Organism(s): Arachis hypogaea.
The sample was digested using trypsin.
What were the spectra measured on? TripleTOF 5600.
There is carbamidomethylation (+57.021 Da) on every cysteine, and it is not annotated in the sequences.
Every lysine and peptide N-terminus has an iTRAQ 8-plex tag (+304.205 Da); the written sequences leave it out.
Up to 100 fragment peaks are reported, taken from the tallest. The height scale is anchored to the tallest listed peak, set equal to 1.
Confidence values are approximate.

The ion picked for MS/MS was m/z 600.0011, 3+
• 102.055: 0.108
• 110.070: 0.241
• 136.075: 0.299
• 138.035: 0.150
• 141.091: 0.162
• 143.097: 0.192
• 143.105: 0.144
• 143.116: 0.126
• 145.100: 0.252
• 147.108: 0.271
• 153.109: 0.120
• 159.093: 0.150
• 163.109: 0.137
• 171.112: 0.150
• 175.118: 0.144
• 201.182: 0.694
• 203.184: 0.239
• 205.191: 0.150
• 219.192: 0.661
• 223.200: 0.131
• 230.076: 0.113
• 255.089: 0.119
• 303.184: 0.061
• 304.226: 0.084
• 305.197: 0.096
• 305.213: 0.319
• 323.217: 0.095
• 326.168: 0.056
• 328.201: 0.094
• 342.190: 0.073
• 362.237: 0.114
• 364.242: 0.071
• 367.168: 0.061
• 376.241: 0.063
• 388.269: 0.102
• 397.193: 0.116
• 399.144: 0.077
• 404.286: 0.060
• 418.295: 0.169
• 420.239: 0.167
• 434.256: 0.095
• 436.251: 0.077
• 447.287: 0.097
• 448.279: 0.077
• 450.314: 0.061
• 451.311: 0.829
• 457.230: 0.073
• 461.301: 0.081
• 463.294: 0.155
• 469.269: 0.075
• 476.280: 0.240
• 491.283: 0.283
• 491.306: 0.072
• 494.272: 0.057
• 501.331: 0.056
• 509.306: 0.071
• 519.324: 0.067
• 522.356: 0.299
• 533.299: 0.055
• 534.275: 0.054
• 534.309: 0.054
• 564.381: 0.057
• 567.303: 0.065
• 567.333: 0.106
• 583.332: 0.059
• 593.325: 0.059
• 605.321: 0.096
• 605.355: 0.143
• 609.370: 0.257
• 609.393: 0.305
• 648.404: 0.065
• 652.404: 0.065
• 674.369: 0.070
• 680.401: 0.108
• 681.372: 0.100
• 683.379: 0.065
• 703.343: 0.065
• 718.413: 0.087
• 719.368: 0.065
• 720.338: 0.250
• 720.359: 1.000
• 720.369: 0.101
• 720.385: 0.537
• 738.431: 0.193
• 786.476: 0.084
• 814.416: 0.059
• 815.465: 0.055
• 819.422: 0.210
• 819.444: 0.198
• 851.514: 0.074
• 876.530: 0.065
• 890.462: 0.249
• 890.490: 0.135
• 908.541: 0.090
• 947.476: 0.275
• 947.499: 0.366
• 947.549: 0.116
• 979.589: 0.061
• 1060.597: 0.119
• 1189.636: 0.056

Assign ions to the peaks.
451.311 y1; 522.356 y2; 609.393 y3; 305.197 y3^2+; 738.431 y4; 851.514 y5; 908.541 y6; 979.589 y7; 491.283 b1; 720.359 b3; 819.422 b4; 890.462 b5; 947.499 b6; 1189.636 b8; 703.343 b3-17; 463.294 a1; 102.055 immonium E; 159.093 immonium W; 305.213 tag ion

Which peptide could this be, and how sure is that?
WNDVAGLESAK (0.99)

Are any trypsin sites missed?
Zero.

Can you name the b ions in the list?
b1, b3, b4, b5, b6 and b8.

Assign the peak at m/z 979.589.
The ion y7 accounts for m/z 979.589: the last 7 residues (AGLESAK), charge 1+.

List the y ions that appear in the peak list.
y1, y2, y3, y4, y5, y6 and y7.